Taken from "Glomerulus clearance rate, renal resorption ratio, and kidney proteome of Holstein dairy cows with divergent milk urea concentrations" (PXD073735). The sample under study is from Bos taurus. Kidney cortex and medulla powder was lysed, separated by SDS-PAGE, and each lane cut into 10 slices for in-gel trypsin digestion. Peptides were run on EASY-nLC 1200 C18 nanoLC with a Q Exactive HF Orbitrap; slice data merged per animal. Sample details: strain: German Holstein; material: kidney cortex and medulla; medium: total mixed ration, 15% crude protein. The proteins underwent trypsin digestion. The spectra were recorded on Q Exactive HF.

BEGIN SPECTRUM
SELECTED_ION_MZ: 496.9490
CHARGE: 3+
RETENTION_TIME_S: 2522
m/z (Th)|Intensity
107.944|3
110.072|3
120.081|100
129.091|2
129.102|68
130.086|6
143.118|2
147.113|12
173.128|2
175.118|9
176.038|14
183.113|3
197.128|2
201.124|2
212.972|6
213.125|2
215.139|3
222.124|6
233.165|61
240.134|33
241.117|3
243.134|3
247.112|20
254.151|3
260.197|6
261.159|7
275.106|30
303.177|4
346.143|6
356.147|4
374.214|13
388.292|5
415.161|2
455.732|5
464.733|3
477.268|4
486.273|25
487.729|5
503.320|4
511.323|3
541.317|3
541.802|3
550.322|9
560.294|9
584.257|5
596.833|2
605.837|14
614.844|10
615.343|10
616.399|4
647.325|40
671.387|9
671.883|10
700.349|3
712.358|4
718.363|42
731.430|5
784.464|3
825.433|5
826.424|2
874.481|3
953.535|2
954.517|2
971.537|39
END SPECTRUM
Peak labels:
147.113	y(1) +K
260.197	y(2) +L
388.292	y(3) +K
503.320	y(4) +D
616.399	y(5) +L
731.430	y(6) +D
874.481	y(7) +E[Methyl]
971.537	y(8) +P
486.273	y(8)²⁺
550.322	y(9)²⁺ +K
614.844	y(10)²⁺ +E
671.387	y(11)²⁺ +I
261.159	b(2) +FI
615.343	b(5) +EKP
129.102	y(1)-H2O
130.086	y(1)-NH3
953.535	y(8)-H2O
954.517	y(8)-NH3
477.268	y(8)-H2O²⁺
541.317	y(9)-H2O²⁺
541.802	y(9)-NH3²⁺
605.837	y(10)-H2O²⁺
233.165	a(2)
213.125	PE[Methyl]-CO internal
215.139	IE-CO internal
241.117	PE[Methyl] internal
243.134	IE internal
356.147	PE[Methyl]D internal
584.257	PE[Methyl]DLD internal
120.081	imm(F)
671.883	y(11)²⁺ iso1
Possible identities:
  FIEKPE[Methyl]DLDKLK - highly likely
Mods: methylation on E6
Calculated mass: 1487.8235 Da
Precursor error: +1.1 ppm
Matched intensity: 60%
Bonds covered: 11 of 11
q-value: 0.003
Protein: Glutathione S-transferase A1 (GSTA1, Q28035)
Location: 34-45
Organism: Bos taurus
Precursor neutral mass: 1487.825 Da
Residues the ladder does not order: none